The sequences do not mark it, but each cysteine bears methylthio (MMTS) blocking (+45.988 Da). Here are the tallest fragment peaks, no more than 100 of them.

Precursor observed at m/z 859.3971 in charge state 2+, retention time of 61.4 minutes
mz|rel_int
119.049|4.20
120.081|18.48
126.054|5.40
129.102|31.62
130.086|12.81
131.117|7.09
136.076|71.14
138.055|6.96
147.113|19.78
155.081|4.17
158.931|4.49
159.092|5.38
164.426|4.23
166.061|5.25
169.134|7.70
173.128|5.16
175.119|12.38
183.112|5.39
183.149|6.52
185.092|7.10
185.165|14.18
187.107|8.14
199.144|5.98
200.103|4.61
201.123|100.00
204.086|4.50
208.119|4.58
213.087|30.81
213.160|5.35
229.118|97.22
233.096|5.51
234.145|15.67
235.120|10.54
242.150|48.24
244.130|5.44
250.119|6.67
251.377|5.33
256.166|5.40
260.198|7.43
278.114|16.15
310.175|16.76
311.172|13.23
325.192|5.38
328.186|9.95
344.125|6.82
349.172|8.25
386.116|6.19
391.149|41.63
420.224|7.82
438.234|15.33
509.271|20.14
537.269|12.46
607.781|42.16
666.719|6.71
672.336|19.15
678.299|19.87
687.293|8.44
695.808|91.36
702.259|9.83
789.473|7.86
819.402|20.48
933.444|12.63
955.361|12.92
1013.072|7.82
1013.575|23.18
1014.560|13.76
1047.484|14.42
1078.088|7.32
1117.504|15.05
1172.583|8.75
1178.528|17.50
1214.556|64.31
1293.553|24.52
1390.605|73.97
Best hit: DLVPDMNNFYAQYK
Assignment confidence: 0.99
Modified residues: none | Elemental formula: C78H112N18O24S | Calculated monoisotopic mass: 1716.7818 Da | Backbone bonds with an ion: 12 of 13 | Neutral mass: 1716.780 Da | Order not shown by the fragments: D1-L2
Marked peaks: 147.113: y1 +K, 310.175: y2 +Y, 438.234: y3 +Q, 509.271: y4 +A, 672.336: y5 +Y, 819.402: y6 +F, 933.444: y7 +N, 1047.484: y8 +N, 1178.528: y9 +M, 1293.553: y10 +D, 1390.605: y11 +P, 695.808: y11²⁺, 229.118: b2 +DL, 328.186: b3 +V, 129.102: y1-H2O, 130.086: y1-NH3, 420.224: y3-H2O, 687.293: y11-NH3²⁺, 201.123: a2, 185.092: internal-PD-CO, 185.165: internal-LV-CO, 200.103: internal-AQ, 213.087: internal-PD, 213.160: internal-LV, 344.125: internal-PDM, 120.081: F immonium, 136.076: Y immonium

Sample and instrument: The sample was sourced from Diaphorina citri. Digestion: trypsin. What were the spectra measured on? Q Exactive.